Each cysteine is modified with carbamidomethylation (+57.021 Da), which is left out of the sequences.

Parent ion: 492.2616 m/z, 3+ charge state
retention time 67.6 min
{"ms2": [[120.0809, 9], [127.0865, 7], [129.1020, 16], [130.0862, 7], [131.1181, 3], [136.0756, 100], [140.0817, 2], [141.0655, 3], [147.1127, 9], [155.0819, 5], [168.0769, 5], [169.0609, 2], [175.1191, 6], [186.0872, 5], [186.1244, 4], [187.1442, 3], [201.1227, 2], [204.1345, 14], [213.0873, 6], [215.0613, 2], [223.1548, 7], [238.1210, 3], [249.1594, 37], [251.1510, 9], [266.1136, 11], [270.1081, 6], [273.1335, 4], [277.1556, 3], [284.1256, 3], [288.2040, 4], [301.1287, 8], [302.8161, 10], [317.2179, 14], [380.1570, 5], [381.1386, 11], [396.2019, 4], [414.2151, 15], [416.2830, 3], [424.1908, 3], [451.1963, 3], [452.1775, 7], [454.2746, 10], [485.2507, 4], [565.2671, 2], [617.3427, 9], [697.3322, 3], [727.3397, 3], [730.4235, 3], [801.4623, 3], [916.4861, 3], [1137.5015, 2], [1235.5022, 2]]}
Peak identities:
147.1127  y1
204.1345  y2
317.2179  y3
454.2746  y4
617.3427  y5
730.4235  y6
801.4623  y7
916.4861  y8
277.1556  b2
129.1020  y1-H2O
130.0862  y1-NH3
186.1244  y2-H2O
727.3397  b7-H2O
249.1594  a2
127.0865  int(GP-CO)
155.0819  int(GP)
186.0872  int(QG)
213.0873  int(PD)
223.1548  int(HI-CO)
251.1510  int(HI)
270.1081  int(GPD)
273.1335  int(YH-CO)
284.1256  int(PDA)
301.1287  int(YH)
414.2151  int(LYH)
485.2507  int(ALYH)
697.3322  int(PDALYH)
136.0756  Y immonium
Possible identities:
- YIQGPDALYHIGK, probability 0.99
PTMs: none
Monoisotopic mass: 1473.7616 Da
Precursor mass error: +0.9 ppm
Backbone bonds with an ion: 9 of 12
Measured neutral mass: 1473.763 Da

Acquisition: Species in the dataset: Candida albicans and Proteus mirabilis HI4320. Experimental condition: strain: HI4320; medium: KBM cell culture medium; treatment: none (unconditioned medium); time: 5 h. Digestion was done with trypsin. Data were collected on Q Exactive HF.